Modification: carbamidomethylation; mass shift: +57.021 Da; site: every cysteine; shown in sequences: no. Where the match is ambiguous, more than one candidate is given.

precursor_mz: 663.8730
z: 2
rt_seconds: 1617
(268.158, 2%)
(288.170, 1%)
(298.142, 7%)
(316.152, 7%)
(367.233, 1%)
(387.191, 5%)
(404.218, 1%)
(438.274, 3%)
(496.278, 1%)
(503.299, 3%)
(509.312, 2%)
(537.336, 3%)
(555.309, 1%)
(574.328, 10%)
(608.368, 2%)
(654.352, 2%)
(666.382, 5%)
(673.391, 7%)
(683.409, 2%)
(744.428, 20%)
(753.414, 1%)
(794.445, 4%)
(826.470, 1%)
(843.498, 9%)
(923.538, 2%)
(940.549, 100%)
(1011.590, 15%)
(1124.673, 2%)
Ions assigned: 404.218 y3; 574.328 y5; 673.391 y6; 744.428 y7; 843.498 y8; 940.549 y9; 1011.590 y10; 1124.673 y11; 316.152 b3; 387.191 b4; 654.352 b7; 753.414 b8; 923.538 b10; 826.470 y8-NH3; 298.142 b3-H2O; 367.233 internal PVAV; 438.274 internal PVAVA
Suggested sequence: DSLAPVAVAVEQK, probability 99%
Modified residues: none
Formula: C58H99N15O20
Calculated mass: 1325.7191 Da
Mass error: +9.3 ppm
Explained intensity: 88%
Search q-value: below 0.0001
Source protein: Phosphoglycerate kinase (AM587_10005329, W2GFK5)
Position in protein: 73-85
Species: Phytophthora nicotianae

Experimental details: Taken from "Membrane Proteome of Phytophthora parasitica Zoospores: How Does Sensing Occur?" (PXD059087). The sample comes from Phytophthora nicotianae. Sample details: material: zoospore flagella membrane fraction; time: zoospore stage; medium: V8 liquid medium, then 2% water agar for 7 days, zoospores released in water; extract: membrane-enriched (Mem-PER), SDS-PAGE gel band in-gel tryptic digest. The digesting enzyme was trypsin. Measured on timsTOF Pro.